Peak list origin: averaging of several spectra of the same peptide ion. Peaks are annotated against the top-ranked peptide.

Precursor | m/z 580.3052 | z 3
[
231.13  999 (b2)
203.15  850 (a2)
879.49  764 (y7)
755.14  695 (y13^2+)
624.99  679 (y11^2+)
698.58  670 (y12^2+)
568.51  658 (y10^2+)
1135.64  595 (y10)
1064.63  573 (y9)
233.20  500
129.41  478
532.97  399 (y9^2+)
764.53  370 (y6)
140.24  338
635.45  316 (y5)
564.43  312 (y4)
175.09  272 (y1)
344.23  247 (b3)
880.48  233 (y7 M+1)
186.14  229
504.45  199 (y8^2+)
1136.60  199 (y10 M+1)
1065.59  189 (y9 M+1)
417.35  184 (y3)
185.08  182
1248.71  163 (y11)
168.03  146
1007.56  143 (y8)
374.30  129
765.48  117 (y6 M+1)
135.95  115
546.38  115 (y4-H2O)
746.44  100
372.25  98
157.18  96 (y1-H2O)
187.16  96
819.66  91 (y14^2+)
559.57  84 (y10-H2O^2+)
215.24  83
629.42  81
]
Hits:
- TELFLAGKDEAFLER - 99%
Mods: none
Calculated monoisotopic mass: 1737.8938 Da
Order taken from the database: L13-E14

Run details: Source organism: Zea mays. Frag. method: HCD. Fragment m/z values are accurate only to about 0.5.